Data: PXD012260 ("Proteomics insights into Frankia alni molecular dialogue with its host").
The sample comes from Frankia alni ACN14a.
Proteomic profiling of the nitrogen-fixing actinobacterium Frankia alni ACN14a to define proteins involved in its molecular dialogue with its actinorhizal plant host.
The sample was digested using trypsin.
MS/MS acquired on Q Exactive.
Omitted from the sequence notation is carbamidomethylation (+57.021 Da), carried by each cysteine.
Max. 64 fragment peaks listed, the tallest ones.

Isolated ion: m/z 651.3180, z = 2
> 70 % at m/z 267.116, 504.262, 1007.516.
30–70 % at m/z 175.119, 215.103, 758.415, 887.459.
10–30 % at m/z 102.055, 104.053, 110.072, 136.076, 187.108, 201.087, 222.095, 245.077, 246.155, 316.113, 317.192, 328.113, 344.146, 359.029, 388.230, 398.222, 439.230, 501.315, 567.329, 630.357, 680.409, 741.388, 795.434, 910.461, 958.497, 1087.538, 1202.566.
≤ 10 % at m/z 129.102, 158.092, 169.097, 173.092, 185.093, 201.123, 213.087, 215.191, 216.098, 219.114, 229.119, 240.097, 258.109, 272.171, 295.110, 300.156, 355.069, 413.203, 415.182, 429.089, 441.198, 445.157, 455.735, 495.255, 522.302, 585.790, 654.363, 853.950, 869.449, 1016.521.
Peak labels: y1 +R at 175.119, y2 +A at 246.155, y3 +A at 317.192, y4 +A at 388.230, y5 +L at 501.315, y6 +E at 630.357, y7 +Q at 758.415, y8 +E at 887.459, y9 +A at 958.497, y10 +E at 1087.538, y11 +D at 1202.566, b2 +VD at 215.103, b3 +E at 344.146, b4 +A at 415.182, y1-17 at 158.092, y7-17 at 741.388, y8-18 at 869.449, a2 at 187.108, DEA internal at 316.113, DEAE internal at 445.157, imm(E) at 102.055
Possible peptides:
  VDEAEQELAAAR [0.99]
Molecular formula: C53H88N16O22; Precursor error: -3.4 ppm; Intensity explained: 40%; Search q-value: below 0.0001; Protein: AAA+ ATPase domain-containing protein (FRAAL0246, Q0RU21); Protein positions: 544-555; Organism: Frankia alni; Neutral mass: 1300.621 Da